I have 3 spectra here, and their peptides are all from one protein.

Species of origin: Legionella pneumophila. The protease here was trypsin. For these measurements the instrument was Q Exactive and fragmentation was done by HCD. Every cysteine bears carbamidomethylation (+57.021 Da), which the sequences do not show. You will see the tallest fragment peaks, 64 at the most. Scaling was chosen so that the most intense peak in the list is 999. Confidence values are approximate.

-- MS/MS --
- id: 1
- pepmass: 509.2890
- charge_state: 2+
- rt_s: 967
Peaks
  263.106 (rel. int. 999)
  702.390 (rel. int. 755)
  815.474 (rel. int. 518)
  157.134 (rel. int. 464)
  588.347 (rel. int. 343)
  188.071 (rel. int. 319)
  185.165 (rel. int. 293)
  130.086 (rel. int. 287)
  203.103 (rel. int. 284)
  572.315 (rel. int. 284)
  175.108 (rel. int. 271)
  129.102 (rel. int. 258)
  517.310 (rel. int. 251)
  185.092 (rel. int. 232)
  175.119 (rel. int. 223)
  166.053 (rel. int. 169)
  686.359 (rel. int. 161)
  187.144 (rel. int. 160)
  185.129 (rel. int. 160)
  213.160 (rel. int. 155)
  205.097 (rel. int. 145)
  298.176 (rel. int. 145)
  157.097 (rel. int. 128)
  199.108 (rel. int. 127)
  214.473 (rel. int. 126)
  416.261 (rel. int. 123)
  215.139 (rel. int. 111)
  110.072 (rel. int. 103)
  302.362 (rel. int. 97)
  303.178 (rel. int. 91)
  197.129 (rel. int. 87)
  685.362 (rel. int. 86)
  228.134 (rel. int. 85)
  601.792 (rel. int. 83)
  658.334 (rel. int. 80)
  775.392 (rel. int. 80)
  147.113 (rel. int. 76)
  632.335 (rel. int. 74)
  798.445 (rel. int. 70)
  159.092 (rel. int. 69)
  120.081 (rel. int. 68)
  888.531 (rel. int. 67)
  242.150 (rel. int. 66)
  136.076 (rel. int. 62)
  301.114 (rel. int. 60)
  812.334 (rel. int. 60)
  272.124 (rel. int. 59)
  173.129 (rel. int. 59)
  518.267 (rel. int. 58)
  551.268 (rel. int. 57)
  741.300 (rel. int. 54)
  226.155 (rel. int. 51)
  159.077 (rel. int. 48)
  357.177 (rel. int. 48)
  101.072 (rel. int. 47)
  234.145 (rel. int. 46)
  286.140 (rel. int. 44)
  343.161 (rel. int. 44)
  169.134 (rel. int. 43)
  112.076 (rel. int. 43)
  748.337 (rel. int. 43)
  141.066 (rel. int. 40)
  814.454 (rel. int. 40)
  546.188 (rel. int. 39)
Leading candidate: TTLNATIQR
ID confidence: 0.99
Peak identities:
101.07	Imm-Q
175.11	a2
175.12	y1
185.09	b2-H2O
203.10	b2
298.18	b3-H2O
303.18	y2
416.26	y3
517.31	y4
588.35	y5
685.36	y6-NH3
702.39	y6
798.45	y7-NH3
815.47	y7

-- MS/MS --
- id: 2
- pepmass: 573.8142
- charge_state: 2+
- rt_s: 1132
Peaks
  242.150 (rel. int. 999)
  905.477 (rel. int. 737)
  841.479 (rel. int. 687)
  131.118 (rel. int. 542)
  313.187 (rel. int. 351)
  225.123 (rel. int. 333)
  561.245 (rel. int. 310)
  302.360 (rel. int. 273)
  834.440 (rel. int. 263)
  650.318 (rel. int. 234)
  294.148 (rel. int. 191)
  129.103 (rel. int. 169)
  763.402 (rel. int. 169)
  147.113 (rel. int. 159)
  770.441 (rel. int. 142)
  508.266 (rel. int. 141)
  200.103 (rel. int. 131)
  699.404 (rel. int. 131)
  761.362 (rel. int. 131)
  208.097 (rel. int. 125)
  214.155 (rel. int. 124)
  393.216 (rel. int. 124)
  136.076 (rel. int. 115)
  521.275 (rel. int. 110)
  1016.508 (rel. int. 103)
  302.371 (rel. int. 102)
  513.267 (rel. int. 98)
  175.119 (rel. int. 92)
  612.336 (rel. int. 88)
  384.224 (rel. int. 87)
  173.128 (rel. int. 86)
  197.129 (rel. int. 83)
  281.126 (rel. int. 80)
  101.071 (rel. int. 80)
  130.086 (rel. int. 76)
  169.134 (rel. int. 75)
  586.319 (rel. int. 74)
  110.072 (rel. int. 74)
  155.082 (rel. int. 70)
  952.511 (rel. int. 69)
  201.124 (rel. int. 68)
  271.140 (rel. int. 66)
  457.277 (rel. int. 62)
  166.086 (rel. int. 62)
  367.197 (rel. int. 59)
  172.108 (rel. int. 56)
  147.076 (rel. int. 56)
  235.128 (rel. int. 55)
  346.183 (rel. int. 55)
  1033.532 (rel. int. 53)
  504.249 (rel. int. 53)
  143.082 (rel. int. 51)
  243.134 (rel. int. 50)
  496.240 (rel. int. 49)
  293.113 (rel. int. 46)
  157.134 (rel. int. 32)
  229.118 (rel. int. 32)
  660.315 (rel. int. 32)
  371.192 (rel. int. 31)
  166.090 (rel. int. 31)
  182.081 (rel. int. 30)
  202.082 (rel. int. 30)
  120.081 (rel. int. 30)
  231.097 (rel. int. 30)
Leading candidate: IQAALEQVM[Oxidation]K
ID confidence: 0.99
Peak identities:
101.07	Imm-Q
129.10	y1-H2O
130.09	y1-NH3
143.08	int(AA)
147.11	y1
172.11	int(QA-CO)
200.10	int(QA)
214.16	a2
225.12	b2-NH3
242.15	b2
243.13	int(LE)
271.14	int(QAA)
294.15	y2
313.19	b3
367.20	b4-NH3
371.19	int(LEQ)
384.22	b4
393.22	y3
457.28	y4-CH4SO
504.25	y4-NH3
508.27	y9-H2O²⁺
521.28	y4
586.32	y5-CH4SO
650.32	y5
699.40	y6-CH4SO
763.40	y6
770.44	y7-CH4SO
834.44	y7
841.48	y8-CH4SO
905.48	y8
1016.51	y9-NH3
1033.53	y9

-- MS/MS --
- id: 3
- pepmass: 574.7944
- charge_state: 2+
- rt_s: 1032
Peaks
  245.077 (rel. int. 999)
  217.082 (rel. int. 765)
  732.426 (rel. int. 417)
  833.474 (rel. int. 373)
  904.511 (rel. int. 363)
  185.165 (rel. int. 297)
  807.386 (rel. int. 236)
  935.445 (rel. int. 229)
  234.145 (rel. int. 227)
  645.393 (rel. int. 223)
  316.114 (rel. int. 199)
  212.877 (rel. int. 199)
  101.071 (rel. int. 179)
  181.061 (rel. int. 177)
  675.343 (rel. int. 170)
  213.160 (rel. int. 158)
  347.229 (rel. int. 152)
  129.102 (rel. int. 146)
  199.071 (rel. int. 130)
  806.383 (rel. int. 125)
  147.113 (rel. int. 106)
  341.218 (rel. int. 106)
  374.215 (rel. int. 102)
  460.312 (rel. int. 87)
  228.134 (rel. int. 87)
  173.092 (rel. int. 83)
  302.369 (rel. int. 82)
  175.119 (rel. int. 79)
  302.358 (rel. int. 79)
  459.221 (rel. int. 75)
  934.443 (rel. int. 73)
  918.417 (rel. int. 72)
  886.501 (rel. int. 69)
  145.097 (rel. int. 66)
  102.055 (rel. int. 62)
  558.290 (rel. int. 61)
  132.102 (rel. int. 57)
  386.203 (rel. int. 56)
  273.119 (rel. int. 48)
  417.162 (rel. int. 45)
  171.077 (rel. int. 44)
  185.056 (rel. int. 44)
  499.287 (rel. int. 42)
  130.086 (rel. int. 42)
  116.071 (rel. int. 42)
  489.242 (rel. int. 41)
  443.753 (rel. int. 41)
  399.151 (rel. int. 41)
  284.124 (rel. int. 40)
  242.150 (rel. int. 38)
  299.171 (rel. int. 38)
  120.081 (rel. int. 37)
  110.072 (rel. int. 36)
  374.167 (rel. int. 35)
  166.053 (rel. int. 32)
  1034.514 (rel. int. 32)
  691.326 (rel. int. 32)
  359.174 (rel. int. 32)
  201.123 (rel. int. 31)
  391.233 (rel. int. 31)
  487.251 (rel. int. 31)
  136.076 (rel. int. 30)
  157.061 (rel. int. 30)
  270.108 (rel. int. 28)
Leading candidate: DEATSGQLLSK
ID confidence: 0.99
Peak identities:
101.07	Imm-Q
102.06	Imm-E
129.10	y1-H2O
130.09	y1-NH3
145.10	int(AT-CO)
147.11	y1
173.09	int(AT)
201.12	int(LS)
217.08	a2
234.15	y2
242.15	int(QL)
245.08	b2
273.12	int(SGQ)
299.17	int(GQL)
316.11	b3
347.23	y3
374.17	int(TSGQ)
386.20	int(SGQL)
399.15	b4-H2O
417.16	b4
443.75	y9-H2O²⁺
460.31	y4
645.39	y6
732.43	y7
833.47	y8
886.50	y9-H2O
904.51	y9

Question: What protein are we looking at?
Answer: ATP-dependent lipid A-core flippase (msbA, Q5ZUH9).

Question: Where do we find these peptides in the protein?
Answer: DEATSGQLLSK (117-127), TTLNATIQR (302-310), IQAALEQVMK (517-526).

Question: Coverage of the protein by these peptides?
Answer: The sequence coverage is 30 of 588 residues, equal to 5%.